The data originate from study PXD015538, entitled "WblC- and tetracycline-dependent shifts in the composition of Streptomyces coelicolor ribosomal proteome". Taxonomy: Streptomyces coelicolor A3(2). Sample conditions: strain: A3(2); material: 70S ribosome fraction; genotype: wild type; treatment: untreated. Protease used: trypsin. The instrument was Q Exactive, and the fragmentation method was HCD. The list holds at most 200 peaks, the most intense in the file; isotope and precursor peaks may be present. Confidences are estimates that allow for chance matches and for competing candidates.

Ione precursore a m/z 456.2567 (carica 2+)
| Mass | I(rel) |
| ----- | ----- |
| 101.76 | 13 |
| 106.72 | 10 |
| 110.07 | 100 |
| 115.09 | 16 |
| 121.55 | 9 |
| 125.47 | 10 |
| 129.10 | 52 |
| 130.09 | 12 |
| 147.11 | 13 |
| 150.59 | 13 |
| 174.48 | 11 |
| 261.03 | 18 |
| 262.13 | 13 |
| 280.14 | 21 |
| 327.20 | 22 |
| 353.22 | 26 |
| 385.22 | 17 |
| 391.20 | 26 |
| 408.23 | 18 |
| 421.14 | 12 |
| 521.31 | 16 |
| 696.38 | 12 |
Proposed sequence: AAHKLPM(+15.99)K (prob. 99%)
Modified residues: oxidation on M7 | Mass error: -7.7 ppm | Explained intensity: 72% | Bonds covered: 5 of 7 | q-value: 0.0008 | Residues whose order the peaks leave open: P6-M7
Fragment assignments: y1 = 147.11; y3 = 391.20; y6++ = 385.22; b3 = 280.14; b4 = 408.23; b5 = 521.31; y1-H2O = 129.10; y1-NH3 = 130.09; y6-CH4SO++ = 353.22; b3-H2O = 262.13; a2 = 115.09; imm. H = 110.07